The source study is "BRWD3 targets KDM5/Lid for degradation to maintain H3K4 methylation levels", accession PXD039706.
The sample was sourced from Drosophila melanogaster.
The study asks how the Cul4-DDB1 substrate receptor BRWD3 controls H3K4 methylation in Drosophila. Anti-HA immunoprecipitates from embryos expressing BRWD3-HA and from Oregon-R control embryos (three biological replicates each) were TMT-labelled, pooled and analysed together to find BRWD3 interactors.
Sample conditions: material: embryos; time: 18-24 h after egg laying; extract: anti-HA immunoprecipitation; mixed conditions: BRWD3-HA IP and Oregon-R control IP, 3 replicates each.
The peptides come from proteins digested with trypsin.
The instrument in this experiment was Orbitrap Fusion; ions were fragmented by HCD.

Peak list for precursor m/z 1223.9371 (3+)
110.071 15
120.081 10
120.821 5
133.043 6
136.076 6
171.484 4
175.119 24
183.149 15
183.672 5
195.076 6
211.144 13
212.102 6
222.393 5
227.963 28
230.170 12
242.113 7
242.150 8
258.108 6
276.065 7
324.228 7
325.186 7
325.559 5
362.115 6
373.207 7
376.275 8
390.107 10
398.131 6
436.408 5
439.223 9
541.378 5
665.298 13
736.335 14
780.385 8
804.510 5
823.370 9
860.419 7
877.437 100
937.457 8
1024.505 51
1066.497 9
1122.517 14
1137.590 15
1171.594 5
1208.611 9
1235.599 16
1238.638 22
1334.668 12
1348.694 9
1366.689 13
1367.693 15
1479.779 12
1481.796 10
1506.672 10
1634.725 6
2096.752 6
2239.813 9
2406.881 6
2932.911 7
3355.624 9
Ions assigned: 175.119 [y(1) +R]; 780.385 [y(8)]; 877.437 [y(9) +P]; 439.223 [y(9)++]; 1024.505 [y(10) +F]; 1137.590 [y(11) +L]; 1238.638 [y(12) +T]; 1366.689 [y(13) +Q]; 1479.779 [y(14) +L]; 665.298 [b(6)]; 736.335 [b(7) +A]; 823.370 [b(8) +S]; 1122.517 [b(11) +LEG]; 1235.599 [b(12) +L]; 1334.668 [b(13) +V]; 1348.694 [y(13)-H2O]; 398.131 [b(4)-NH3]; 183.149 [internal PL-CO]; 211.144 [internal PL]; 212.102 [internal NP]; 242.113 [internal PSG]; 242.150 [internal LQ]; 258.108 [internal QE]; 276.065 [internal C[Carbamidomethyl]D]; 324.228 [internal PLL]; 325.186 [internal NPL]; 390.107 [internal C[Carbamidomethyl]DN]; 110.071 [imm H]; 120.081 [imm F]; 133.043 [imm C(cam)]; 1367.693 [y(13) iso1]
Best hit: NNDALHASLEGLVQEC[Carbamidomethyl]DNPLLQTLFPSGSSTSVR, 90%
Modifications: carbamidomethylation on C16
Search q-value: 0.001
Protein match: Myosin heavy chain 95F (jar, Q01989)
Species: Drosophila melanogaster
Observed mass: 3668.789 Da